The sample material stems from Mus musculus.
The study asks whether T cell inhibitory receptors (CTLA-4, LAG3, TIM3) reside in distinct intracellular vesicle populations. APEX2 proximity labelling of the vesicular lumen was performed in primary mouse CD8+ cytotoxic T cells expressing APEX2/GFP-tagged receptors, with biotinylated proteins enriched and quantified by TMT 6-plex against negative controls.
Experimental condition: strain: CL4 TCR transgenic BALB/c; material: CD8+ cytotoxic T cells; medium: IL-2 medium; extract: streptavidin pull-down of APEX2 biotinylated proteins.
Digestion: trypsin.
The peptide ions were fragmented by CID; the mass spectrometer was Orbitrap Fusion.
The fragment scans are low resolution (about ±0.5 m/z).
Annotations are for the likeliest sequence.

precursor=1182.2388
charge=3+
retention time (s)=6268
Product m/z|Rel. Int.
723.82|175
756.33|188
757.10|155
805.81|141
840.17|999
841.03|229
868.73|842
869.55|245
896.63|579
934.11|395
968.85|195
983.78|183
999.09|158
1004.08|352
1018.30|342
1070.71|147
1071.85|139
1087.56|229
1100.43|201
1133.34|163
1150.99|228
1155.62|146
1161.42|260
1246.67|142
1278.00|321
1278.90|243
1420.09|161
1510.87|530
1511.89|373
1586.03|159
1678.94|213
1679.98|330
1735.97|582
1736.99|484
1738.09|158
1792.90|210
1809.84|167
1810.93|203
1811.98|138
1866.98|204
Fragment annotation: y13++ (840.17) | y14++ (868.73) | y14 (1735.97) | b14-H2O++ (896.63) | y11 (1510.87) | y14 iso1 (1736.99) | b15++ (934.11) | y11 iso1 (1511.89) | b17++ (1018.30) | y13 (1678.94) | b15 (1866.98) | b14 iso1 (1810.93) | y16++ (968.85) | y11++ (756.33) | y6 (983.78) | b11++ (723.82) | b14 (1809.84) | b24++ (1420.09) | y7 (1070.71) | b9 (1246.67) | b12++ (805.81)
Possible sequences:
#1 (tmt)-NSM(ox)HVDMADEAYSIGPAPSQQSYLAMEK(tmt)	possible
#2 (tmt)-NSMHVDM(ox)ADEAYSIGPAPSQQSYLAMEK(tmt)	possible
Same sequence; the site is what is uncertain.
Protein: Methylcrotonoyl-CoA carboxylase subunit alpha, mitochondrial (Mccc1, Q99MR8)
Measured neutral mass: 3543.695 Da